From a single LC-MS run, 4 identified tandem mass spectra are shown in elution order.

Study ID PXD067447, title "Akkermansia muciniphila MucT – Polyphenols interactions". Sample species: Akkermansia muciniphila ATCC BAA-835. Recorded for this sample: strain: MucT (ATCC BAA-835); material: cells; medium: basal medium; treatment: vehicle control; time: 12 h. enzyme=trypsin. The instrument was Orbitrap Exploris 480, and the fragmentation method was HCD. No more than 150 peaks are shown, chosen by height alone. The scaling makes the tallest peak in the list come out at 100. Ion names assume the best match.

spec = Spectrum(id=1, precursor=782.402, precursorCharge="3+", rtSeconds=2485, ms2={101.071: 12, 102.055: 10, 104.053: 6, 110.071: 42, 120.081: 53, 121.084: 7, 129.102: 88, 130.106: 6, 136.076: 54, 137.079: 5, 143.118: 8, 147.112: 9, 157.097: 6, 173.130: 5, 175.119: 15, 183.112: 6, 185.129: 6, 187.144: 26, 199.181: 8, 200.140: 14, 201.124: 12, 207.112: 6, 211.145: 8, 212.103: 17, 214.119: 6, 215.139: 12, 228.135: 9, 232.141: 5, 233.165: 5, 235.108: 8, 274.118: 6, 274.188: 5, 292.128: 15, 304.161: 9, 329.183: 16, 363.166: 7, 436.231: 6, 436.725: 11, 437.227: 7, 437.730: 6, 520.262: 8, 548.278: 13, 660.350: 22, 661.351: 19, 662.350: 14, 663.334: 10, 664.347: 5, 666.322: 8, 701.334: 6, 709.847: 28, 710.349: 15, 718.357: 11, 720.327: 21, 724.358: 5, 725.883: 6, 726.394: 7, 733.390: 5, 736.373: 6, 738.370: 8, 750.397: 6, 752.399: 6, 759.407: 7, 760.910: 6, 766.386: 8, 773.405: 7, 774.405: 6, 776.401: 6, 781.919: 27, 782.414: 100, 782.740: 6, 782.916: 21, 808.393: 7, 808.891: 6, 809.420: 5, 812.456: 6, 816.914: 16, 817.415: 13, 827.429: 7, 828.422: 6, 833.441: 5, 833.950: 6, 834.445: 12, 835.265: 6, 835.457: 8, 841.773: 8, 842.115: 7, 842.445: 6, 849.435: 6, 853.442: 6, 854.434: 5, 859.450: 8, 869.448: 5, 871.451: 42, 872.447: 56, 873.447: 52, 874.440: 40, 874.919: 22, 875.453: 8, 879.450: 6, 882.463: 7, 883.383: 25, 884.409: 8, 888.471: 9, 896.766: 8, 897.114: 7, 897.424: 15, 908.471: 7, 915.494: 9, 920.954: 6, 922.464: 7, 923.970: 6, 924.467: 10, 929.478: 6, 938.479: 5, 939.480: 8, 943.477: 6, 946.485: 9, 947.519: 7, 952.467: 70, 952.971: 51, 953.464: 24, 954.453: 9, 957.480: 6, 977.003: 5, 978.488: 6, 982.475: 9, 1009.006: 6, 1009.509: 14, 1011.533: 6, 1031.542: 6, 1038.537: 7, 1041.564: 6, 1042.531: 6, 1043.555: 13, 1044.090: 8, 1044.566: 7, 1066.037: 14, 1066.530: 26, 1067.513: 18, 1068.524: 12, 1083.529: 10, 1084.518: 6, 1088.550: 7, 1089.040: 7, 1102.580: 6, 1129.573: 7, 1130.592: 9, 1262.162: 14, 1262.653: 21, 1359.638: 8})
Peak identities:
952.467,y17++
120.081,imm(F)
952.971,y17++ iso1
709.847,y12++
1066.530,y19++ iso1
187.144,a2
329.183,b3
816.914,y14++
175.119,y1
710.349,y12++ iso1
1066.037,y19++
1009.509,y18++ iso1
817.415,y14++ iso1
215.139,b2
718.357,y6
924.467,y16++ iso1
946.485,y8
766.386,y13++
121.084,imm(F) iso1
808.393,y14-NH3++
104.053,imm(M)
943.477,y17-H2O++
1009.006,y18++
701.334,y6-NH3
808.891,y14-NH3++ iso1
923.970,y16++
Interpretation: TINIGVDTLPMFPLDASDRNR (90%)
Chemical formula: C101H165N29O33S
Intensity explained: 23%
Source protein: Glutamine synthetase catalytic region (Amuc_1258, B2URJ8)

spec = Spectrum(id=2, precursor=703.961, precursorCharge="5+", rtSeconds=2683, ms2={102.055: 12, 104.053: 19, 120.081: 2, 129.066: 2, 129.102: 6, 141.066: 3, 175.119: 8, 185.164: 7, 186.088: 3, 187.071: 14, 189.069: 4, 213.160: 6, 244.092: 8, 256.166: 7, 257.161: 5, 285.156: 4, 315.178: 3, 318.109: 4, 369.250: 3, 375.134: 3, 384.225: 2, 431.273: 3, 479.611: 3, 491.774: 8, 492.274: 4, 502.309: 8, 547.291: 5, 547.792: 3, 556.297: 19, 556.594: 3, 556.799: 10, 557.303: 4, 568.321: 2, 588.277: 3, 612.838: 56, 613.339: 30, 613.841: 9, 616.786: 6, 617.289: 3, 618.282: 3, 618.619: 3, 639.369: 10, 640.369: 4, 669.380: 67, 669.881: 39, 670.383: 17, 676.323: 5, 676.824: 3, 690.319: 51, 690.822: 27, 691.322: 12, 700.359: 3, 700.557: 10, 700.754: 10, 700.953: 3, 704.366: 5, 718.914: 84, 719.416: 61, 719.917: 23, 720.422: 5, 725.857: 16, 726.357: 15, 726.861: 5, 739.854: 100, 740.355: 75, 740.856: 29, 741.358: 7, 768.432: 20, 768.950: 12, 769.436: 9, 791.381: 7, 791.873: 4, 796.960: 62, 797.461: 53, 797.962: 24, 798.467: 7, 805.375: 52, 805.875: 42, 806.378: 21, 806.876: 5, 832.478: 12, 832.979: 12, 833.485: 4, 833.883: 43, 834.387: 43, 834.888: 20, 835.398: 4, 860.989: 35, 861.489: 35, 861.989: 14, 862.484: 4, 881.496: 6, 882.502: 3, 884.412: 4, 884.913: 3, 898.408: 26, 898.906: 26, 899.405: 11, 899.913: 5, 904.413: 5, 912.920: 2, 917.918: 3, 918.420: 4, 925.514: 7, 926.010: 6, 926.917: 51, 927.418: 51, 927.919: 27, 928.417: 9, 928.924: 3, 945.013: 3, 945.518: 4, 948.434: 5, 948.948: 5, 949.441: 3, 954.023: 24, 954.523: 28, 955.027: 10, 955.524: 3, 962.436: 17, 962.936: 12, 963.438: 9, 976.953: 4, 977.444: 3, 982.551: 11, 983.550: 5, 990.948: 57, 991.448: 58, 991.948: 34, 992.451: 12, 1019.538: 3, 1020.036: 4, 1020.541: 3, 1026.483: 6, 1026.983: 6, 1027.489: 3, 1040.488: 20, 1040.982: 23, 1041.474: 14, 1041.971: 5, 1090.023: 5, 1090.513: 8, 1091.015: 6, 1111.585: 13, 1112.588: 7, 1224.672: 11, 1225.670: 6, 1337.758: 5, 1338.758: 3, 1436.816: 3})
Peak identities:
739.854,b13++
718.914,y12++
740.355,b13++ iso1
669.380,y11++
796.960,y14++
719.416,y12++ iso1
991.448,b19++ iso1
990.948,b19++
612.838,y10++
797.461,y14++ iso1
805.375,b14++
927.418,b17++ iso1
926.917,b17++
690.319,b6
834.387,b15++ iso1
833.883,b15++
805.875,b14++ iso1
669.881,y11++ iso1
860.989,y16++
861.489,y16++ iso1
991.948,b19++ iso2
613.339,y10++ iso1
740.856,b13++ iso2
954.523,y18++ iso1
927.919,b17++ iso2
898.408,b16++
898.906,b16++ iso1
954.023,y18++
797.962,y14++ iso2
719.917,y12++ iso2
1040.982,b20++ iso1
806.378,b14++ iso2
1040.488,b20++
834.888,b15++ iso2
556.297,y9++
104.053,imm(M)
962.436,b18++
670.383,y11++ iso2
187.071,int. GE
861.989,y16++ iso2
1111.585,y9
691.322,b6 iso1
832.478,y15++
962.936,b18++ iso1
832.979,y15++ iso1
102.055,imm(E)
992.451,b19++ iso3
1224.672,y10
899.405,b16++ iso2
982.551,y8
639.369,y5
556.799,y9++ iso1
700.557,precursor-NH3^5
955.027,y18++ iso2
700.754,precursor-NH3^5 iso1
963.438,b18++ iso2
613.841,y10++ iso2
928.417,b17++ iso3
491.774,y8++
502.309,y4
244.092,int. GEG
175.119,y1
741.358,b13++ iso3
1112.588,y9 iso1
925.514,y17++
798.467,y14++ iso3
185.164,int. VI-CO
256.166,int. GVV
881.496,y7
926.010,y17++ iso1
616.786,b11++
1225.670,y10 iso1
213.160,int. VI
806.876,b14++ iso3
720.422,y12++ iso3
1337.758,y11
983.550,y8 iso1
1090.023,b21++
899.913,b16++ iso3
257.161,int. QK
547.291,y9-H2O++
904.413,b8
1020.036,y19++ iso1
833.485,y15++ iso2
640.369,y5 iso1
862.484,y16++ iso3
318.109,int. MGE
189.069,int. MG
557.303,y9++ iso2
285.156,int. GAGV
492.274,y8++ iso1
918.420,b17-H2O++ iso1
945.518,y18-H2O++ iso1
1020.541,y19++ iso2
588.277,b10++
479.611,y12+++
1338.758,y11 iso1
955.524,y18++ iso3
1019.538,y19++
186.088,int. GAG
700.359,precursor-H2O^5
618.282,b17+++
917.918,b17-H2O++
945.013,y18-H2O++
431.273,y3
369.250,int. GVVI
618.619,b17+++ iso1
315.178,b3
547.792,y9-H2O++ iso1
700.953,precursor-NH3^5 iso2
375.134,int. MGEG
1436.816,y12
617.289,b11++ iso1
141.066,b2-H2O
882.502,y7 iso1
120.081,imm(F)
129.066,int. GA
Interpretation: ASRPYDVDRDGFVMGEGAGVVILETLEHAQKR (99%)
Chemical formula: C152H243N45O49S
Intensity explained: 90%
Source protein: 3-oxoacyl-[acyl-carrier-protein] synthase 2 (Amuc_1327, B2UKM8)

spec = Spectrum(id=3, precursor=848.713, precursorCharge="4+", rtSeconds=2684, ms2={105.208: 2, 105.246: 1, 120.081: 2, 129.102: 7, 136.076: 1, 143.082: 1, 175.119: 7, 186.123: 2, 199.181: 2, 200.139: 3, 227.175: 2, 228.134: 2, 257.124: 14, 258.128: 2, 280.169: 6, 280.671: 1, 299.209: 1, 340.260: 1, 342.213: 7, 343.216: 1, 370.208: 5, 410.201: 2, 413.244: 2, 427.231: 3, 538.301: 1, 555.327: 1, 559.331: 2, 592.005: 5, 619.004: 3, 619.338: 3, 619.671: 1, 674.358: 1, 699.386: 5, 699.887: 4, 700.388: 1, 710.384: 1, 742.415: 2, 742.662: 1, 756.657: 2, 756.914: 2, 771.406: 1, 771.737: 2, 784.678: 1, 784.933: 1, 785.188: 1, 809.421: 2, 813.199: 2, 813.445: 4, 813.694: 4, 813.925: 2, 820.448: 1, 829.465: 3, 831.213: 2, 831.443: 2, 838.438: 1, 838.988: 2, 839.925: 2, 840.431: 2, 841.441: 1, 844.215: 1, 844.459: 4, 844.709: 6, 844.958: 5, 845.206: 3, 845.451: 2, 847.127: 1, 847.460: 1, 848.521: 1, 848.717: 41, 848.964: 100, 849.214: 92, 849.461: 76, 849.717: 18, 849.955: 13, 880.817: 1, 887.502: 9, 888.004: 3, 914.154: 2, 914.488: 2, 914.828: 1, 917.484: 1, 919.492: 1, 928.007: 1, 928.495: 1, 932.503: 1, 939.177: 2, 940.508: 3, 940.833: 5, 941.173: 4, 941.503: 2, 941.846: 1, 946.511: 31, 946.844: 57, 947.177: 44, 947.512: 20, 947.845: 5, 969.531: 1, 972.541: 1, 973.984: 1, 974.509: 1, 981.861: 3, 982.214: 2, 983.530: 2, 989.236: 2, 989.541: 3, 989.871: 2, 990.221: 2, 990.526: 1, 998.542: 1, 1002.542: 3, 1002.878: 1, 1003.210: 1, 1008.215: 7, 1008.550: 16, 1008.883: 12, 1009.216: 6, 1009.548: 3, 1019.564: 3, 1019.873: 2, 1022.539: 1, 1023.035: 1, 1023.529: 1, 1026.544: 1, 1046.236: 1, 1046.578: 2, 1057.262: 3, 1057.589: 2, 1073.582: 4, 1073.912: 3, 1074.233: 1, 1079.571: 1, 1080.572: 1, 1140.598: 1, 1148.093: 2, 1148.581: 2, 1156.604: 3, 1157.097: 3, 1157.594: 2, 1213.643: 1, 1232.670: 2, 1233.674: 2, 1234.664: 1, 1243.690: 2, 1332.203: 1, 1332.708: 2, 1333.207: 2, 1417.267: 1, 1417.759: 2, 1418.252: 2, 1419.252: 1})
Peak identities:
848.964,precursor++++ iso1
849.214,precursor++++ iso2
849.461,precursor++++ iso3
946.844,y25+++ iso1
947.177,y25+++ iso2
848.717,precursor++++
946.511,y25+++
947.512,y25+++ iso3
1008.550,y27+++ iso1
257.124,b3
1008.883,y27+++ iso2
1008.215,y27+++
342.213,a4
175.119,y1
844.709,precursor-NH3++++ iso1
1009.216,y27+++ iso3
280.169,y4++
370.208,b4
844.958,precursor-NH3++++ iso2
699.386,y12++
813.694,y29++++ iso2
813.445,y29++++ iso1
699.887,y12++ iso1
844.459,precursor-NH3++++
427.231,b5
845.206,precursor-NH3++++ iso3
1157.097,y20++ iso1
200.139,int. NI-CO
619.338,y16+++ iso1
989.541,b19-NH3++
619.004,y16+++
1156.604,y20++
186.123,int. GK
1243.690,y11-NH3
1417.759,b27++ iso1
1148.093,y20-NH3++
413.244,int. PTTL
914.488,y24+++ iso1
813.199,y29++++
559.331,y4
228.134,int. NI
1157.594,y20++ iso2
410.201,b5-NH3
120.081,imm(F)
258.128,b3 iso1
199.181,int. LI-CO
227.175,int. LI
1418.252,b27++ iso2
771.737,y20+++ iso1
914.154,y24+++
299.209,int. IGK
914.828,y24+++ iso2
844.215,precursor-H2O++++
280.671,y4++ iso1
771.406,y20+++
1417.267,b27++
784.933,y28++++ iso1
1026.544,y18-NH3++
343.216,a4 iso1
919.492,y16-NH3++
700.388,y12++ iso2
619.671,y16+++ iso2
928.007,y16++
785.188,y28++++ iso2
143.082,b2
917.484,y7-NH3
674.358,y5
555.327,b6
784.678,y28++++
538.301,b6-NH3
Interpretation: AANIGKPTTLIGWVDSVRDHGGVIFIDLRDR (90%)
Chemical formula: C151H243N45O44
Intensity explained: 77%
Source protein: Aspartate--tRNA(Asp/Asn) ligase (aspS, B2UKU7)

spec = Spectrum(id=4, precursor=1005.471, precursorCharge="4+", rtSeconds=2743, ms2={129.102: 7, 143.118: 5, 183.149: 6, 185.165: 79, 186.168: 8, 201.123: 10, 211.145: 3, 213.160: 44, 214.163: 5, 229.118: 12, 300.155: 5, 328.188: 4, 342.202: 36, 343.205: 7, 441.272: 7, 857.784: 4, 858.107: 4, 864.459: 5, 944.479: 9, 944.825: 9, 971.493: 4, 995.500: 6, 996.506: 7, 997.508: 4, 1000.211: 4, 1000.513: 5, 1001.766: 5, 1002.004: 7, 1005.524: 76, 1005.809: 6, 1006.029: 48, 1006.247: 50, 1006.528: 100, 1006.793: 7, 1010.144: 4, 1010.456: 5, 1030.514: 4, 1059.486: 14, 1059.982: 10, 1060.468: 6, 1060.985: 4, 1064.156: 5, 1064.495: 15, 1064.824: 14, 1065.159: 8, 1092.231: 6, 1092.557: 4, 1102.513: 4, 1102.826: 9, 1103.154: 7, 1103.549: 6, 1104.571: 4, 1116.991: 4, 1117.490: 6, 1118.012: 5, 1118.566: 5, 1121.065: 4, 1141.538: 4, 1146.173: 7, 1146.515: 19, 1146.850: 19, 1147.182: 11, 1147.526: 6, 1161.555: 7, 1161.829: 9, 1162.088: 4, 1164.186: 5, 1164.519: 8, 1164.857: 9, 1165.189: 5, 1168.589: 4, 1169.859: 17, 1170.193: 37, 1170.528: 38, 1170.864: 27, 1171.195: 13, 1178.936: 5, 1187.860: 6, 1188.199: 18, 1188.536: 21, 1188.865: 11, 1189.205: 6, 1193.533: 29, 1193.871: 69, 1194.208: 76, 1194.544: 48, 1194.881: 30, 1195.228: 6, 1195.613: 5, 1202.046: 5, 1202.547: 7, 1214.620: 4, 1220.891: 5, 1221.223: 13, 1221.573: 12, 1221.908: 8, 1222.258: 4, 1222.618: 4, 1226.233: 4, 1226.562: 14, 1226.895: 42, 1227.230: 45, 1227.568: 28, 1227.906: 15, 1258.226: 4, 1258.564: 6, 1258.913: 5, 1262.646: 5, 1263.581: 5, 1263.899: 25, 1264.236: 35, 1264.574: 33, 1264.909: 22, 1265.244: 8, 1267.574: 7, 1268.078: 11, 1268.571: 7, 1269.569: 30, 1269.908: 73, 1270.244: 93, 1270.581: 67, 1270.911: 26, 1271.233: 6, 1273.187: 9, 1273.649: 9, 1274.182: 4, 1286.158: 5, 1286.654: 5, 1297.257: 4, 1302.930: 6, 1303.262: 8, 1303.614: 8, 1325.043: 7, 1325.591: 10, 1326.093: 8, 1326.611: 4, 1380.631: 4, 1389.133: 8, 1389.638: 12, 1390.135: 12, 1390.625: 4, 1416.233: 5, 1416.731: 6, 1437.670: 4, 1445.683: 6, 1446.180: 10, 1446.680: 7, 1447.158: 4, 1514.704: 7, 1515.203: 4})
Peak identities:
1270.244,y33+++ iso2
185.165,a2
1194.208,y31+++ iso2
1269.908,y33+++ iso1
1193.871,y31+++ iso1
1270.581,y33+++ iso3
1194.544,y31+++ iso3
1227.230,y32+++ iso2
213.160,b2
1226.895,y32+++ iso1
1170.528,y30+++ iso2
1170.193,y30+++ iso1
342.202,b3
1269.569,y33+++
1193.533,y31+++
1227.568,y32+++ iso3
1170.864,y30+++ iso3
1146.850,y29+++ iso2
1146.515,y29+++ iso1
1169.859,y30+++
1064.495,y27+++ iso1
1226.562,y32+++
1064.824,y27+++ iso2
1059.486,y18++
1390.135,y24++ iso2
1389.638,y24++ iso1
1268.078,y22++ iso1
1147.182,y29+++ iso3
1059.982,y18++ iso1
1446.180,y25++ iso1
1389.133,y24++
1065.159,y27+++ iso3
186.168,a2 iso1
1268.571,y22++ iso2
1267.574,y22++
1446.680,y25++ iso2
343.205,b3 iso1
1202.547,y21++ iso1
441.272,b4
1146.173,y29+++
1103.549,b29+++
1117.490,y19++ iso1
1445.683,y25++
214.163,b2 iso1
1064.156,y27+++
1202.046,y21++
300.155,int. EVA
1116.991,y19++
1380.631,y24-NH3++
1390.625,y24++ iso3
1102.513,y28+++
328.188,int. VEV
Interpretation: LVEVAAMDYHLKDMGIDMAGEFNRRLMSNFQSSEN (90%)
Chemical formula: C171H268N48O56S4
Intensity explained: 54%
Source protein: HPr kinase/phosphorylase (hprK, B2UMM0)